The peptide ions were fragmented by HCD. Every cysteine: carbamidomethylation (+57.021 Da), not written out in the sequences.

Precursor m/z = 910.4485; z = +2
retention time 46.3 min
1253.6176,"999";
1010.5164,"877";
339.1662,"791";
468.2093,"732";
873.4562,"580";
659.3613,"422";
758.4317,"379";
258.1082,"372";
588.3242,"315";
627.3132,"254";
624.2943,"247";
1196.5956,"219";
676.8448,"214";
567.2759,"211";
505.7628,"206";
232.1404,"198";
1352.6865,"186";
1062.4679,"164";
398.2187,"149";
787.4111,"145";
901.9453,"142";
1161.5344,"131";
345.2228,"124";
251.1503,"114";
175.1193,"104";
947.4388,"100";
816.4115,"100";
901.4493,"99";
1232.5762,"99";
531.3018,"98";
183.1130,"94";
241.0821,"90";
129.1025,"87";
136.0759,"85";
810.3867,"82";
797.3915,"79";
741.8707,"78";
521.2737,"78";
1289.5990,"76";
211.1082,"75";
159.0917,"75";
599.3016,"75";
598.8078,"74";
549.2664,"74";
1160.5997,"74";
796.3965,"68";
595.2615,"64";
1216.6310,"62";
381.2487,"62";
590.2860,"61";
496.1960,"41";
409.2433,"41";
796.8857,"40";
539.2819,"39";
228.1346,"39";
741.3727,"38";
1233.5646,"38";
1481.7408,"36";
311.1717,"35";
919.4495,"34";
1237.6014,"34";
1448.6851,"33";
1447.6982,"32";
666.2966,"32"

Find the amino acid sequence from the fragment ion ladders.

Precursor m/z 910.4485 at 2+ works out to 1818.882 Da neutral mass.

In the y series, reading runs from the C-terminus and begins at water plus a proton (19.018):
y1 175.1193: +156.1015 = R
y2 232.1404: +57.0211 = G
y3 345.2228: +113.0824 = L/I
y4 531.3018: +186.0790 = W
y5 588.3242: +57.0224 = G
y6 659.3613: +71.0371 = A
y7 758.4317: +99.0704 = V
y8 873.4562: +115.0245 = D
y9 1010.5164: +137.0602 = H
y10 1196.5956: +186.0792 = W
y11 1253.6176: +57.0220 = G
y12 1352.6865: +99.0689 = V
y13 1481.7408: +129.0543 = E
From: last y ion; to: whole peptide (MH+); difference: 338.15 = residues left unassigned

b ions, from the N-terminus, starting at a proton (1.007):
b? 211.1082: +210.1009 = residues left unassigned
b? 339.1662: +128.0580 = Q
b? 468.2093: +129.0431 = E
b? 567.2759: +99.0666 = V
b? 624.2943: +57.0184 = G
b? 810.3867: +186.0924 = W
b? 947.4388: +137.0521 = H
b? 1062.4679: +115.0291 = D
b? 1161.5344: +99.0665 = V
b? 1232.5762: +71.0418 = A
b? 1289.5990: +57.0228 = G

Partial sequence: [210.1009 Da]QEVGWHDVAGWLGR. Each L may be isoleucine.

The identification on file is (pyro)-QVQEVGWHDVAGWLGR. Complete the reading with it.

210.1009 = (pyro)-QV (calculated 210.100)
Its calculated mass is 1818.880 Da, and the precursor gives 1818.882.

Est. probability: 99%
Identified fragments: 1253.6176 y_11 | 1010.5164 y_9 | 339.1662 b_3 | 468.2093 b_4 | 873.4562 y_8 | 659.3613 y_6 | 758.4317 y_7 | 258.1082 int QE | 588.3242 y_5 | 627.3132 y_11++ | 624.2943 b_6 | 1196.5956 y_10 | 676.8448 y_12++ | 567.2759 b_5 | 505.7628 y_9++ | 232.1404 y_2 | 1352.6865 y_12 | 1062.4679 b_9 | 901.9453 prec-NH3++ | 1161.5344 b_10 | 345.2228 y_3 | 175.1193 y_1 | 947.4388 b_8 | 901.4493 prec-H2O++ | 1232.5762 b_11 | 531.3018 y_4 | 183.1130 a_2 | 810.3867 b_7 | 1289.5990 b_12 | 211.1082 b_2 | 159.0917 imm W | 598.8078 y_10++ | 549.2664 b_5-H2O | 796.3965 y_14-H2O++ | 590.2860 y_10-NH3++ | 496.1960 int GWHD | 796.8857 y_14-NH3++ | 539.2819 a_5 | 228.1346 int VQ | 741.3727 y_13++ | 1481.7408 y_13 | 311.1717 a_3